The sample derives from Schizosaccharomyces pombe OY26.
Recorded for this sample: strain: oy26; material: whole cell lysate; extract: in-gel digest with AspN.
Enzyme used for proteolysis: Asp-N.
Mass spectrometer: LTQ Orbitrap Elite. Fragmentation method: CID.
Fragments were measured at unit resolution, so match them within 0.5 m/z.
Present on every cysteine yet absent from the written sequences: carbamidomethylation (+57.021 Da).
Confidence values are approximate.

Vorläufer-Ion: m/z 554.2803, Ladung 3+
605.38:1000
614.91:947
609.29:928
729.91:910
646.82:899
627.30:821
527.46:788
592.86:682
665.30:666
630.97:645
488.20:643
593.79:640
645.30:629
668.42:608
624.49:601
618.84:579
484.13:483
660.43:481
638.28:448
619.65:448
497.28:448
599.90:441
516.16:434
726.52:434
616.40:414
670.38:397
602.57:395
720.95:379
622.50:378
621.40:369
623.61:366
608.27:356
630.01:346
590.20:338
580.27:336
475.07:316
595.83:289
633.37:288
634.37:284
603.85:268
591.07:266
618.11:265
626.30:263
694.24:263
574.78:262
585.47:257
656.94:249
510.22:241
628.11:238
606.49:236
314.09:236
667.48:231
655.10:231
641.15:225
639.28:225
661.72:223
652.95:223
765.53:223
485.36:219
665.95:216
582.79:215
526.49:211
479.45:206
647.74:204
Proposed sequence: DSEILHNPSLANTHL [probable, 90%]
Formula: C71H113N21O25; Monoisotopic mass: 1659.8216 Da; Explained intensity: 13%; Cleavages seen: 4 of 14; Order not fixed by the main ion series: D1-S2, I4-S9, L10-H14
Assignments: 729.91 y13++, 665.30 y12++, 668.42 y6, 484.13 y4 or y9++, 497.28 b9++, 314.09 b3-H2O, 765.53 b14++